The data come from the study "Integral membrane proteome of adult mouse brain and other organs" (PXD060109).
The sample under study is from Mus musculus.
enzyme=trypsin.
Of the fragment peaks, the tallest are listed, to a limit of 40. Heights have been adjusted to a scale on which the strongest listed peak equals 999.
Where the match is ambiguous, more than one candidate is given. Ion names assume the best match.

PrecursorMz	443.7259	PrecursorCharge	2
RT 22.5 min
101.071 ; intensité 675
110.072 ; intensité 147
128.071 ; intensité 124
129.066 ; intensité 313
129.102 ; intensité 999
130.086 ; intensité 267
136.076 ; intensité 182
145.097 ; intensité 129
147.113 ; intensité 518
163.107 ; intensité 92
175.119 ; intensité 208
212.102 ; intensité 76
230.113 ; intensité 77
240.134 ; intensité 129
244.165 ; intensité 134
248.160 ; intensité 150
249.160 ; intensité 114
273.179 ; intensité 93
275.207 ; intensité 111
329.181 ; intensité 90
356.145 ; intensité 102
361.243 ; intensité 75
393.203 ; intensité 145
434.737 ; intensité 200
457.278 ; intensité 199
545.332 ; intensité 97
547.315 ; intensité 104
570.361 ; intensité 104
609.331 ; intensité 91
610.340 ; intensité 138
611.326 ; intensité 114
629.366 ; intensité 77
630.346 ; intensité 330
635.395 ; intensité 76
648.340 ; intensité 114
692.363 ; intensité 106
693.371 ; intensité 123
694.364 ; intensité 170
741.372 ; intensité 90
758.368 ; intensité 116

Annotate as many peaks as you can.
129.10 = y1-H2O, 147.11 = y1, 130.09 = y1-NH3, 110.07 = imm. H, 393.20 = y6²⁺, 648.34 = y5

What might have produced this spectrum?
THEC(+57.02)LVK
Probability correct: 98%
Alternatives: none close

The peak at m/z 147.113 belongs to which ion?
Ion: y1. m/z: 147.113. Corresponds to the last residue (K), charge 1+.

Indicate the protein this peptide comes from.
Pleckstrin homology domain-containing family A member 2 (Plekha2, Q9ERS5), residues 250 to 256.

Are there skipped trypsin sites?
The peptide contains none.

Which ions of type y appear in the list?
y1, y5 and y6.